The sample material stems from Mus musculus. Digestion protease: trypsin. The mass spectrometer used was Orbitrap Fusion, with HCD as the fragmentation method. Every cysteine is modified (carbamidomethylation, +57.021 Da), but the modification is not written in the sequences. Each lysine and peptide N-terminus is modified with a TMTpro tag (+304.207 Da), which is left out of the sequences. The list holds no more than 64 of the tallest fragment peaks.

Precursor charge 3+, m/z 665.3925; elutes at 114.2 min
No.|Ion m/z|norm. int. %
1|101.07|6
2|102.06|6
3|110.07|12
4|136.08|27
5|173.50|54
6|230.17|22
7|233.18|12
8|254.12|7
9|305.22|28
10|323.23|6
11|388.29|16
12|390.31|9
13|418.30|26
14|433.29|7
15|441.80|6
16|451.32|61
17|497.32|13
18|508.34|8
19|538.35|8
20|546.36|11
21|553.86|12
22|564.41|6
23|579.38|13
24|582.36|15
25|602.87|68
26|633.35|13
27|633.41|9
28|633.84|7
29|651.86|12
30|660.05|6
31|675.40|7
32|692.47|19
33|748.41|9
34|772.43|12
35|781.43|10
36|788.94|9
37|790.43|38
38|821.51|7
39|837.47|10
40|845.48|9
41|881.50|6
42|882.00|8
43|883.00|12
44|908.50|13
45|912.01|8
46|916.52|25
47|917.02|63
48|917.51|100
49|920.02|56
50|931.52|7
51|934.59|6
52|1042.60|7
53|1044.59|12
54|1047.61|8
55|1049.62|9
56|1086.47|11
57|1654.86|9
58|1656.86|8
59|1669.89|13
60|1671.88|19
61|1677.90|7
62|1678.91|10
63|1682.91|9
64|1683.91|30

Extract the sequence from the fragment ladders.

The 3+ precursor at m/z 665.3925 corresponds to a neutral mass of 1993.156 Da.

y series, C-terminal residue first, counted from water plus a proton (19.018):
y1 451.32: +432.30 = K(+304.21)
y2 579.38: +128.06 = Q
y3 692.47: +113.09 = L/I
y4 821.51: +129.04 = E
y5 934.59: +113.08 = L/I
What is left from the last y ion to MH+: 1059.57 = an open gap

b ladder, read from the N-terminal end, beginning with a proton (1.007):
b1 418.30: +417.29 = L/I with the terminal +304.21
b2 546.36: +128.06 = Q
b3 675.40: +129.04 = E
b4 790.43: +115.03 = D

b 790.43 plus y 934.59 differs from the neutral mass plus two protons by 270.15 = possibly N + R

Reading, N- to C-terminus: LQED(270.15 Da)LELQK (unresolved stretches are given as masses). Mass does not tell L from I, so L stands for either.

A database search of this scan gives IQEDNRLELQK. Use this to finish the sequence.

270.15 = NR (calculated 270.144)
Its calculated mass is 1993.145 Da, and the precursor gives 1993.156.

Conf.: almost certain, 99%
Interpreted peaks: 451.32 y1 | 579.38 y2 | 692.47 y3 | 821.51 y4 | 934.59 y5 | 602.87 y7++ | 788.94 y10++ | 418.30 b1 | 546.36 b2 | 675.40 b3 | 790.43 b4 | 651.86 b8++ | 772.43 b10++ | 390.31 a1 | 101.07 immonium Q | 102.06 immonium E | 305.22 intact tag